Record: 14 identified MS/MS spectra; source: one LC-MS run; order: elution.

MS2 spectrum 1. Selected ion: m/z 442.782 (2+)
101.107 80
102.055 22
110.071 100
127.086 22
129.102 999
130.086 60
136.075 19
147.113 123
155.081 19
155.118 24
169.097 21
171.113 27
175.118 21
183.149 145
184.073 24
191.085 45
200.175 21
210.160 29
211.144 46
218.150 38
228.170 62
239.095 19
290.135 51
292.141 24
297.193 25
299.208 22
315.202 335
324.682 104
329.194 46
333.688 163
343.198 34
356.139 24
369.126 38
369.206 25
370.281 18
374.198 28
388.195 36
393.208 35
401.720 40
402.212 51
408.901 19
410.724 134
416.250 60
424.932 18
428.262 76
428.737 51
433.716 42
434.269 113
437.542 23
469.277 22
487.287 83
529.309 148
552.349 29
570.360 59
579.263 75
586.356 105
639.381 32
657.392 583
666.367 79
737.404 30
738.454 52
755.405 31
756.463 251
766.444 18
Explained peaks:
147.11 y1
218.15 y2
315.20 y3
416.25 y4
487.29 y5
586.36 y6
657.39 y7
756.46 y8
228.17 b2
299.21 b3
570.36 b6
738.45 b8
129.10 y1-H2O
130.09 y1-NH3
297.19 y3-H2O
469.28 y5-H2O
639.38 y7-H2O
210.16 b2-H2O
211.14 b2-NH3
552.35 b6-H2O
101.11 a1
200.18 a2
434.27 prec-NH3^2+
169.10 PA internal
171.11 VA internal
343.20 AVAT internal
Rank 1: KVAVATPAK 99%
PTMs: none; Formula: C40H73N11O11; Intensity explained: 64%

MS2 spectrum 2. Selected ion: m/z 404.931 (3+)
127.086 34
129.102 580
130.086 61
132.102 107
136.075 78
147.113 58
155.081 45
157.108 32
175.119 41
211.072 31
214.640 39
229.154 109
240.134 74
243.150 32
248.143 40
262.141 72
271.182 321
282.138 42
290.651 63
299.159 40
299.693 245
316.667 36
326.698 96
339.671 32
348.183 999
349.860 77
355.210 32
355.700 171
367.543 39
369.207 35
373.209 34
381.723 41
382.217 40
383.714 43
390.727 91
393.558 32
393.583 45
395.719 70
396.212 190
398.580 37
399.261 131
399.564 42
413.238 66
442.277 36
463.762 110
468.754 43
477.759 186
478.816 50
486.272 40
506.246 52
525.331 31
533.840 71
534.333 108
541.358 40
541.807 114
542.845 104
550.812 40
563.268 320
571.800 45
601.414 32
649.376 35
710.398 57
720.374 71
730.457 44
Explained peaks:
147.11 y1
601.41 y5
730.46 y6
478.82 y8^2+
542.85 y9^2+
533.84 b9^2+
129.10 y1-H2O
130.09 y1-NH3
534.33 y9-NH3^2+
240.13 b2-NH3
525.33 b9-NH3^2+
Rank 1: KQLIEKRIGK 90%
PTMs: none; Formula: C54H101N17O14; Intensity explained: 20%

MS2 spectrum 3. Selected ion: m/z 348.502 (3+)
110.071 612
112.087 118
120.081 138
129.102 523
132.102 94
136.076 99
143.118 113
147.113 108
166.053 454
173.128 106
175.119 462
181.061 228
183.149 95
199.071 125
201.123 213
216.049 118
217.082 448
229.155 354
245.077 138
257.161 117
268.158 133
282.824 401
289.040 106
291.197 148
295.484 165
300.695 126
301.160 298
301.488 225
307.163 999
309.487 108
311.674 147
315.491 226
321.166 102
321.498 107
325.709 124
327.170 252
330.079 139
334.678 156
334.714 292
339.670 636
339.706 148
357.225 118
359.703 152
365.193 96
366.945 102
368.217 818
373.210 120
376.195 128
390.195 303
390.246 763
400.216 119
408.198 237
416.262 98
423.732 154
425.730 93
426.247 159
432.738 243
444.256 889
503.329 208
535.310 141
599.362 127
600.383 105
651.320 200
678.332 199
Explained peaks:
166.05 y1
400.22 y6^2+
245.08 b2
651.32 b5
390.20 b6^2+
201.12 y2-CH4SO
368.22 y6-CH4SO^2+
217.08 a2
327.17 prec-CH4SO^3+
110.07 H immonium
112.09 R-NH3 immonium
Rank 1: DELRHQVM(ox) 90%
PTMs: oxidation on M8; Formula: C42H70N14O15S; Intensity explained: 24%
Likely co-fragmented peptide: RLSSPISKR, 3+, precursor 348.55. Ions: y1 175.12, b3 357.23, y3 390.25, b4 444.26, y4 503.33, y5 600.38

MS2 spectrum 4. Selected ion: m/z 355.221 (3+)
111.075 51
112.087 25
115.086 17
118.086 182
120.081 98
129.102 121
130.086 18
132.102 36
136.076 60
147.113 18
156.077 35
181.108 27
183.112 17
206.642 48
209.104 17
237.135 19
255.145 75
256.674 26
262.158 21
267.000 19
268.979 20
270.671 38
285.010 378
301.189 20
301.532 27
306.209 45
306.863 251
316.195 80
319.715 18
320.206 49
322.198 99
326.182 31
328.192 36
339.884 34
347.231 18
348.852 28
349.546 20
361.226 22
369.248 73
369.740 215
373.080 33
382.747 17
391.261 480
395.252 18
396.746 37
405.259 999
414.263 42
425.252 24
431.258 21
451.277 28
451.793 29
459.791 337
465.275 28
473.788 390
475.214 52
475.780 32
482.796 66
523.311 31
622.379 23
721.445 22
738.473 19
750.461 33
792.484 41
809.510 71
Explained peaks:
118.09 y1
255.15 y2
326.18 y3
425.25 y4
206.64 b3^2+
270.67 b4^2+
320.21 b5^2+
738.47 b6
369.74 b6^2+
809.51 b7
405.26 b7^2+
473.79 b8^2+
237.14 y2-H2O
120.08 b2-NH3^2+
395.25 b3-NH3
523.31 b4-NH3
262.16 b4-NH3^2+
622.38 b5-NH3
721.45 b6-NH3
361.23 b6-NH3^2+
792.48 b7-NH3
396.75 b7-NH3^2+
465.28 b8-NH3^2+
349.55 prec-NH3^3+
181.11 AH-CO internal
209.10 AH internal
112.09 R-NH3 immonium
Rank 1: RVRQVVAHV 99%
PTMs: none; Formula: C46H82N18O11; Intensity explained: 49%

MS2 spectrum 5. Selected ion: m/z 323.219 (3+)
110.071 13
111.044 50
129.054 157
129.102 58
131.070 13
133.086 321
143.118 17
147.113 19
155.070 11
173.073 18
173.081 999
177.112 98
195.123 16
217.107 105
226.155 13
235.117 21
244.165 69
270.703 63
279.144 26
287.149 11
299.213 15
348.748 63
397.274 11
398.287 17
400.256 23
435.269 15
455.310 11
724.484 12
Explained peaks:
147.11 y1
244.17 y2
400.26 y4
398.29 b3
455.31 b4
724.48 b7
129.10 y1-H2O
226.16 y2-H2O
Rank 1: RIKGIGVPK 90%
PTMs: none; Formula: C44H82N14O10; Intensity explained: 10%

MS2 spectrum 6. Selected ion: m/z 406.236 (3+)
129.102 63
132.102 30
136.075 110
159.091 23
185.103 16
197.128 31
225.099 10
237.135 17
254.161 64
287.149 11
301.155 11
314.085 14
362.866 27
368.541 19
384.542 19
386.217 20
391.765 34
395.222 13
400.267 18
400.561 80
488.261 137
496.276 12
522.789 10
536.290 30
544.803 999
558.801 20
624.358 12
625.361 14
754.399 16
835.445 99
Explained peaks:
132.10 y1
835.45 y6
496.28 y7^2+
544.80 y8^2+
536.29 y8-NH3^2+
400.56 prec-NH3^3+
254.16 PR internal
136.08 Y immonium
159.09 W immonium
Rank 1: KPRPTYRWL 99%
PTMs: none; Formula: C58H89N17O12; Intensity explained: 73%

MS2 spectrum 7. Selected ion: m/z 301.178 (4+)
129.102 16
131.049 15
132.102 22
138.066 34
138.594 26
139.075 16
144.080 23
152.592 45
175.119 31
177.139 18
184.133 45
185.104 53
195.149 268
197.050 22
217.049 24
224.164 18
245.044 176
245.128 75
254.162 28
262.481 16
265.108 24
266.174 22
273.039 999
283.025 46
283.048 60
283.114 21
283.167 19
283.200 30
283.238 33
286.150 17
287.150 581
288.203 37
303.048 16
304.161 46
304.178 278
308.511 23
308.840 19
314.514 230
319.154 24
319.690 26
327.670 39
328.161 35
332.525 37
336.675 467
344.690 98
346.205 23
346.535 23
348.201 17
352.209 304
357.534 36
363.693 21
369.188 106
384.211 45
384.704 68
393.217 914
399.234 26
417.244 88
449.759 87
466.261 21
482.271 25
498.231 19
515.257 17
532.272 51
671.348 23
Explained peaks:
132.10 y1
288.20 y2
417.24 y3
532.27 y4
344.69 y5^2+
393.22 y6^2+
449.76 y7^2+
352.21 y8^3+
304.18 b2
152.59 b2^2+
357.53 b8^3+
399.23 y3-H2O
671.35 y5-NH3
384.21 y6-H2O^2+
287.15 b2-NH3
144.08 b2-NH3^2+
254.16 PR internal
286.15 ER internal
369.19 PRD internal
482.27 LPRD internal
498.23 PRDE internal
Rank 1: FRLPRDERL 90%
PTMs: none; Formula: C53H88N18O14; Intensity explained: 47%

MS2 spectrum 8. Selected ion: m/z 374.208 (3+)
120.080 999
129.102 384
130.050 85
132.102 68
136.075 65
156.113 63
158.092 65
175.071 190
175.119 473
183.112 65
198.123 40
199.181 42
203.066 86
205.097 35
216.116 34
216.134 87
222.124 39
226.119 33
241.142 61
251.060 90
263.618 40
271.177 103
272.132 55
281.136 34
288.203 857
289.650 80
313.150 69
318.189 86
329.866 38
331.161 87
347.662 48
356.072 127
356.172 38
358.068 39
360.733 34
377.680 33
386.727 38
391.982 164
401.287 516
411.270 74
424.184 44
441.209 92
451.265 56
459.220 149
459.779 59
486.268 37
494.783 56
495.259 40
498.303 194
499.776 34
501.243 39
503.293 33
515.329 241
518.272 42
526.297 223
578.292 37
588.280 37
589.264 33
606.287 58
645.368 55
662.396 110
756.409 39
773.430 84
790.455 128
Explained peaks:
175.12 y1
288.20 y2
401.29 y3
515.33 y4
662.40 y5
790.46 y6
459.78 y7^2+
503.29 y8^2+
203.07 b2
331.16 b3
459.22 b4
606.29 b5
158.09 y1-NH3
271.18 y2-NH3
498.30 y4-NH3
645.37 y5-NH3
773.43 y6-NH3
451.27 y7-NH3^2+
494.78 y8-NH3^2+
313.15 b3-H2O
441.21 b4-H2O
588.28 b5-H2O
589.26 b5-NH3
175.07 a2
578.29 a5
198.12 SK-H2O internal
216.13 SK internal
518.27 KQFN internal
120.08 F immonium
Rank 1: DSKQFNILR 99%
PTMs: none; Formula: C49H81N15O15; Intensity explained: 67%

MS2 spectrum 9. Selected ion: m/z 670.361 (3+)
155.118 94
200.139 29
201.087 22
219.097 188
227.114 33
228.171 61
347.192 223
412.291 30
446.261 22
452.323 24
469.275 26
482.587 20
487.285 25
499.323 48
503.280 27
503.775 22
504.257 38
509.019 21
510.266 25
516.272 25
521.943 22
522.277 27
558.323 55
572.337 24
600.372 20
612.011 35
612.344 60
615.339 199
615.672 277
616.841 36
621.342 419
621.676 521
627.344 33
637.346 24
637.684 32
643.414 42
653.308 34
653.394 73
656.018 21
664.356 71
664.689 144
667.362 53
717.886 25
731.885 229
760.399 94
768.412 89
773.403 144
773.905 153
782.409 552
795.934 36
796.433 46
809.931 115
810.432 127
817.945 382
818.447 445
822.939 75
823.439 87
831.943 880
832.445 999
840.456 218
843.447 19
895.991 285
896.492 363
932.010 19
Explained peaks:
219.10 y2
347.19 y3
446.26 y4
503.28 b8^2+
616.84 b10^2+
667.36 b11^2+
731.89 b12^2+
782.41 b13^2+
831.94 b14^2+
895.99 b15^2+
201.09 y2-H2O
227.11 b2-NH3
773.40 b13-H2O^2+
822.94 b14-H2O^2+
664.36 prec-H2O^3+
664.69 prec-NH3^3+
773.91 b13-H2O^2+ iso1
823.44 b14-H2O^2+ iso1
832.45 b14^2+ iso1
896.49 b15^2+ iso1
Rank 1: SRTVIRYELNTETVKAE 90%
PTMs: none; Formula: C86H145N25O30; Intensity explained: 53%

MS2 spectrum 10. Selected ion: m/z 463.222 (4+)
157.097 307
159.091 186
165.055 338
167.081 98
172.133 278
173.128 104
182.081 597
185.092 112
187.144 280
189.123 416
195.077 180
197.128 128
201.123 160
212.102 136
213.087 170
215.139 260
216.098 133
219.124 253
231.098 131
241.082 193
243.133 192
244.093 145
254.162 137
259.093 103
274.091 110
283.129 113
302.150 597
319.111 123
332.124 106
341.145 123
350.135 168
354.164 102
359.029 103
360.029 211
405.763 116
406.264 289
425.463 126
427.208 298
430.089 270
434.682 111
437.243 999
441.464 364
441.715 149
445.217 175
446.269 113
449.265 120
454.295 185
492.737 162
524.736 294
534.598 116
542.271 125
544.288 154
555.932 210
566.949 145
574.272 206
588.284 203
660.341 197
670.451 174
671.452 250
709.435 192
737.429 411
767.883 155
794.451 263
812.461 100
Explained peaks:
302.15 y2
544.29 y5
524.74 y9^2+
574.27 y10^2+
555.93 y14^3+
588.28 y15^3+
441.46 y15^4+
185.09 b2
492.74 y9-CH4SO^2+
542.27 y10-CH4SO^2+
167.08 b2-H2O
157.10 a2
159.09 W immonium
441.72 y15^4+ iso1
Rank 1: SPNEFKVYM(ox)GHGGKPW 90%
PTMs: oxidation on M9; Formula: C85H120N22O23S; Intensity explained: 24%

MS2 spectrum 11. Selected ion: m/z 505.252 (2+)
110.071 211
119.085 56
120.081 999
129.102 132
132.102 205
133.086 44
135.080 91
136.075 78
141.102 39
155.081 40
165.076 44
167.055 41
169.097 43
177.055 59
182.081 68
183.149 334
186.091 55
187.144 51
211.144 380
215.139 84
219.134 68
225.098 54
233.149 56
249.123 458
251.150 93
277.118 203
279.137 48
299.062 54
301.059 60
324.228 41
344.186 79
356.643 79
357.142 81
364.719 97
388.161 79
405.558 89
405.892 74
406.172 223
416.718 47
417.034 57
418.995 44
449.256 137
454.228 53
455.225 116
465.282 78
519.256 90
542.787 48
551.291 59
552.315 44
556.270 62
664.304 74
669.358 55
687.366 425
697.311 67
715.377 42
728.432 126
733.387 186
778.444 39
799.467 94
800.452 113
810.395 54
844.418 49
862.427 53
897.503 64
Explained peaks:
182.08 y1
406.17 y3
519.26 y4
733.39 y6
862.43 y7
277.12 b2
388.16 y3-H2O
715.38 y6-H2O
844.42 y7-H2O
249.12 a2
465.28 TIIH internal
110.07 H immonium
120.08 F immonium
136.08 Y immonium
Rank 1: FETIIHSY 99%
PTMs: none; Formula: C48H68N10O14; Intensity explained: 39%
Likely co-fragmented peptide: LPLPNDKTL, 2+, precursor 505.80. Ions: y1 132.10, b2 211.14, y2 233.15, b3 324.23, y6 687.37, b7 778.44, y7 800.45, y8 897.50

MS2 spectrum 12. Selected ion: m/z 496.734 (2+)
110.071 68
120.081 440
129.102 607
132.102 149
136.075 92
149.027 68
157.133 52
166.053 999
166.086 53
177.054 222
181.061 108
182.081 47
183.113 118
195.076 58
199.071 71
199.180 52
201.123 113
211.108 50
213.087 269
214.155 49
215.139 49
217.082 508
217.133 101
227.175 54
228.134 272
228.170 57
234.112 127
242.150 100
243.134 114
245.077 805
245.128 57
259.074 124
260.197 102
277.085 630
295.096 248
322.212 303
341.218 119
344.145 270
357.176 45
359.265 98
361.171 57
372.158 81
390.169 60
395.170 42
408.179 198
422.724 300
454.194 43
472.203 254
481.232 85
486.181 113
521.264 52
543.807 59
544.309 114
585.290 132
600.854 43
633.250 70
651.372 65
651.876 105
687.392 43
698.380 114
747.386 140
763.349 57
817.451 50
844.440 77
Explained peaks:
166.05 y1
295.10 y2
408.18 y3
521.26 y4
245.08 b2
344.15 b3
472.20 b4
585.29 b5
277.09 y2-H2O
390.17 y3-H2O
454.19 b4-H2O
217.08 a2
199.18 IL-CO internal
214.16 QI-CO internal
215.14 LE-CO internal
227.18 IL internal
228.13 VQ internal
242.15 QI internal
243.13 LE internal
341.22 VQI internal
357.18 EVQ internal
Rank 1: DEVQILEM(ox) 99%
PTMs: oxidation on M8; Formula: C41H69N9O17S; Intensity explained: 49%
Likely co-fragmented peptide: FPGSEDVKL, 2+, precursor 496.26. Ions: y1 132.10, b2 245.13, y2 260.20, y3 359.27, b6 633.25, y7 747.39, y8 844.44

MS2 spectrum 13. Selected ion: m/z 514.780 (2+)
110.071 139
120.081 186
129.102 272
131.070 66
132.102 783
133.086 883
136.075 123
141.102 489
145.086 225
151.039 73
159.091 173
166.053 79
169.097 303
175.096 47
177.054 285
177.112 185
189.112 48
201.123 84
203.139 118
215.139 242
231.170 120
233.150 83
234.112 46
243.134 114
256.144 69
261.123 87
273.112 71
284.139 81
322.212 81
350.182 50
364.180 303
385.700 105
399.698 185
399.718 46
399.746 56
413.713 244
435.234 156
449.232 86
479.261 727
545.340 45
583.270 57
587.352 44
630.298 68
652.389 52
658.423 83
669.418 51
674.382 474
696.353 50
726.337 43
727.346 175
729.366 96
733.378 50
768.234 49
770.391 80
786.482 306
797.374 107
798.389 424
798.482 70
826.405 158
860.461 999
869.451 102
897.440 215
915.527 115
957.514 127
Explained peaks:
132.10 y1
231.17 y2
587.35 y5
674.38 y6
860.46 y7
957.51 y8
479.26 y8^2+
169.10 b2
727.35 b6
364.18 b6^2+
798.39 b7
399.70 b7^2+
449.23 b8^2+
141.10 a2
770.39 a7
256.14 PW-CO internal
284.14 PW internal
159.09 W immonium
Rank 1: APWSREAVL 99%
PTMs: none; Formula: C47H73N13O13; Intensity explained: 49%

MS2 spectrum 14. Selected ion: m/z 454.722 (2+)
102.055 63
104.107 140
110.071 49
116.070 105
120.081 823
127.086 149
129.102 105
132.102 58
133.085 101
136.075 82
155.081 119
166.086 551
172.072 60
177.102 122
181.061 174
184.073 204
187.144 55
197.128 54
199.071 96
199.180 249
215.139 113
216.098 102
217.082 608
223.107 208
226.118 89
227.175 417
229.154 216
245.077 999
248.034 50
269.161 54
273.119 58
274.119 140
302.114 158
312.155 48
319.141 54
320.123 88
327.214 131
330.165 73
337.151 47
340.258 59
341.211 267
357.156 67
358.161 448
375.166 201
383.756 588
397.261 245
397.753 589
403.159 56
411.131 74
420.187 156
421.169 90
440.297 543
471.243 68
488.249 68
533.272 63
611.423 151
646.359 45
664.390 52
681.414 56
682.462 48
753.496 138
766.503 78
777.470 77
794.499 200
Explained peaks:
166.09 y1
223.11 y2
337.15 y3
245.08 b2
358.16 b3
471.24 b4
319.14 y3-H2O
320.12 y3-NH3
420.19 y4-H2O
421.17 y4-NH3
533.27 y5-H2O
646.36 y6-H2O
217.08 a2
330.17 a3
273.12 TNG internal
102.06 E immonium
120.08 F immonium
Rank 1: DEIITNGF 99%
PTMs: none; Formula: C40H61N9O15; Intensity explained: 39%

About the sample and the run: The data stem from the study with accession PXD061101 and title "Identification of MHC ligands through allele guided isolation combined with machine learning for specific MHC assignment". Origin (species): Homo sapiens. The sample: strain: LP-1; material: cell line MHC class I immunopeptides; extract: 50% acetonitrile C18 elution. Sample preparation did not include digestion with a protease. The spectra come from Q Exactive, and fragmentation was by HCD.